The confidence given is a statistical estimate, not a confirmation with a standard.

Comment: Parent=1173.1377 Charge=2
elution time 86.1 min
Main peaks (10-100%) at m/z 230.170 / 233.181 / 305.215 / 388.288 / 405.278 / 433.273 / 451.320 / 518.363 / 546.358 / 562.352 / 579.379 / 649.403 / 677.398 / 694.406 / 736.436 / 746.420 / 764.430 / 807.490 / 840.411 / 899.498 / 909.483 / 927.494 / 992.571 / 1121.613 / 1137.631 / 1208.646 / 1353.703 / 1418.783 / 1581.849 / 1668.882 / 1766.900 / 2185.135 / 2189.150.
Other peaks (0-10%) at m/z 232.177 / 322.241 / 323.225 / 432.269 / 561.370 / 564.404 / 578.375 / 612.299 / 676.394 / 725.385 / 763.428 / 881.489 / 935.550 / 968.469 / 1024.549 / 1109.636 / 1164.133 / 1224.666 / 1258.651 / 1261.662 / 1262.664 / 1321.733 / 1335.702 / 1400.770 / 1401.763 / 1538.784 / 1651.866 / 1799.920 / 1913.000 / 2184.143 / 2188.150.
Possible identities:
1. [+304.2071]-QLMSYPLSEGQLDQK[+304.2071]	99%
Chemical formula: C91[13C]14H171N21[15N]4O32S | Calculated monoisotopic mass: 2344.2594 Da | Error: +0.6 ppm | Matched intensity: 86% | Bond coverage: 14 of 14 | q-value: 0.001 | Source protein: Liver carboxylesterase 1 (CES1, P23141) | Location: 362-376 | Organism: Homo sapiens | Precursor neutral mass: 2344.261 Da | Termini: one end was not made by the enzyme | Order taken from the database: none
Peak annotations:
305.215: cleaved tag
405.278: a1
433.273: b1
451.320: y1
518.363: a2
546.358: b2
561.370: y2-H2O
562.352: y2-NH3
579.379: y2
612.299: int(PLSEGQ)
649.403: a3
676.394: y3-H2O
677.398: b3
694.406: y3
736.436: a4
746.420: b4-H2O
764.430: b4
807.490: y4
899.498: a5
909.483: b5-H2O
927.494: b5
935.550: y5
992.571: y6
1024.549: b6
1109.636: a7
1121.613: y7
1137.631: b7
1164.133: prec-H2O²⁺
1208.646: y8
1224.666: b8
1321.733: y9
1335.702: b9-H2O
1353.703: b9
1400.770: y10-H2O
1401.763: y10-NH3
1418.783: y10
1538.784: b11
1581.849: y11
1651.866: b12
1668.882: y12
1766.900: b13
1799.920: y13
1913.000: y14

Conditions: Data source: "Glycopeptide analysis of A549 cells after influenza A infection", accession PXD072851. Cells lysed in strong lysis buffer, trypsin digestion, TMT labelling, glycopeptide enrichment with phenylboronic acid beads (glyco proteome), off-line pre-fractionation, nano-LC-MS/MS on Orbitrap (Q Exactive Plus / Exploris 480). Conditions of this sample: organism: Homo sapiens; influenza A virus; strain: A549; material: cells; fraction: F13. Enzyme used for proteolysis: trypsin. MS2 fragmentation method: HCD.